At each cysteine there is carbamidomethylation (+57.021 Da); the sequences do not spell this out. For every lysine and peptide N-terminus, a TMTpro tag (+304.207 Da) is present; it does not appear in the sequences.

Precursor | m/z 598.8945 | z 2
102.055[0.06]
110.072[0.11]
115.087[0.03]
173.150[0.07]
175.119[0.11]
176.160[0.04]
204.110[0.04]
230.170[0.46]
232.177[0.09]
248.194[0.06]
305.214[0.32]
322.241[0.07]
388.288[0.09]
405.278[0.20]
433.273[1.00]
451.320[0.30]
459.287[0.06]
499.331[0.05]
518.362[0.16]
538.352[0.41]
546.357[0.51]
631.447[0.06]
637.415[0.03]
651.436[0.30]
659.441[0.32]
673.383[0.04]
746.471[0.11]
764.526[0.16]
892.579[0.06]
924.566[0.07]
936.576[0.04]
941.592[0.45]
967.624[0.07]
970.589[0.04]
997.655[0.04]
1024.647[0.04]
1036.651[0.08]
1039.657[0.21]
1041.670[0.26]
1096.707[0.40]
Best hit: QLILLHR
Confidence: 80%
Marked peaks: 175.12: y1; 651.44: y5; 433.27: b1; 546.36: b2; 659.44: b3; 405.28: a1; 518.36: a2; 631.45: a3; 110.07: imm H; 305.21: tag ion

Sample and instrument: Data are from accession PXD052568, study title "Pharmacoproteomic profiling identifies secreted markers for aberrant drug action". Sample origin: Homo sapiens. The sample: strain: HepaRG. Digest: trypsin.